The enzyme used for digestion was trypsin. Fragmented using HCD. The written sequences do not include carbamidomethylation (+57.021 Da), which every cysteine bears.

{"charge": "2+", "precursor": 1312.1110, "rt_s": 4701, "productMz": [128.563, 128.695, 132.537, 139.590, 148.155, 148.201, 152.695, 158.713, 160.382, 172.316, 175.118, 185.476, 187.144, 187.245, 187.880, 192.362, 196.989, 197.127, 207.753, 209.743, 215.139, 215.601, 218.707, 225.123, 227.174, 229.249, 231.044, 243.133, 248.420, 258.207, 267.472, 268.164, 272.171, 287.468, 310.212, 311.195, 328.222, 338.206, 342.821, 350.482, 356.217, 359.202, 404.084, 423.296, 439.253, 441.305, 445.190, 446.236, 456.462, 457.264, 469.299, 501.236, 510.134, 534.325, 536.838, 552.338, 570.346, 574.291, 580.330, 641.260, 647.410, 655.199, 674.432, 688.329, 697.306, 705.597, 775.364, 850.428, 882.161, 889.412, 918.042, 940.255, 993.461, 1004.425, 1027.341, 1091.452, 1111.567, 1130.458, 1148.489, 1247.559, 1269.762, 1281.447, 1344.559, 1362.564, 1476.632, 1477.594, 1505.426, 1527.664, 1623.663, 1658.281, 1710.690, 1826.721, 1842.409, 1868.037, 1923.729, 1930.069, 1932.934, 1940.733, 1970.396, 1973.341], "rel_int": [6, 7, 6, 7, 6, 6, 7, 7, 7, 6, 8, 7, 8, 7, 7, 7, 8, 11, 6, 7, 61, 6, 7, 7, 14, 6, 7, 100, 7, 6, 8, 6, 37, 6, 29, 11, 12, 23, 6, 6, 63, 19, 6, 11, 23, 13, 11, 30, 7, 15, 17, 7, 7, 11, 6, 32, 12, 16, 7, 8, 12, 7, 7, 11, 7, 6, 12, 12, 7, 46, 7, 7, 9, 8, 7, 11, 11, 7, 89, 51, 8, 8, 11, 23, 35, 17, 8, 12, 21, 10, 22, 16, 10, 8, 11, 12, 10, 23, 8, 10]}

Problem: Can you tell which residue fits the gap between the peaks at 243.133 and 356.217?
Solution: Taking the difference yields 113.084, in agreement with leucine or isoleucine (L/I), residue mass 113.084.

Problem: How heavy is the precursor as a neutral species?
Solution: 2622.207 Da. Working: subtract the proton mass 1.00728 from the m/z, then multiply by 2.

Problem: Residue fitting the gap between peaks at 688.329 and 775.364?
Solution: Peak-to-peak difference 87.035; matches serine (S), residue mass 87.032.

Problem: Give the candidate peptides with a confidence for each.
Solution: ELLLTLDDSFNDVGSDNSNQSSPR, 99%

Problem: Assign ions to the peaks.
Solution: {"y1": 175.118, "y2": 272.171, "y3": 359.202, "y4": 446.236, "y5": 574.291, "y6": 688.329, "y7": 775.364, "y8": 889.412, "y9": 1004.425, "y10": 1091.452, "y11": 1148.489, "y12": 1247.559, "y13": 1362.564, "y14": 1476.632, "b2": 243.133, "b3": 356.217, "b4": 469.299, "b5": 570.346, "y13-H2O": 1344.559, "y18-NH3": 1923.729, "b2-H2O": 225.123, "b3-H2O": 338.206, "b5-H2O": 552.338, "a2": 215.139, "a3": 328.222, "a4": 441.305, "LL internal": 227.174, "TLDD internal": 445.190}

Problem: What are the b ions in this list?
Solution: b2, b3, b4 and b5.

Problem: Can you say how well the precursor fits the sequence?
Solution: Calculation gives m/z 1312.1095, hence an error of +1.1 ppm.

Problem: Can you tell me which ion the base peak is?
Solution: The peak at m/z 243.133 comes from b2, that is, the first 2 residues (EL), charge 1+.

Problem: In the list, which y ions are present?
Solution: y1, y2, y3, y4, y5, y6, y7, y8, y9, y10, y11, y12, y13 and y14.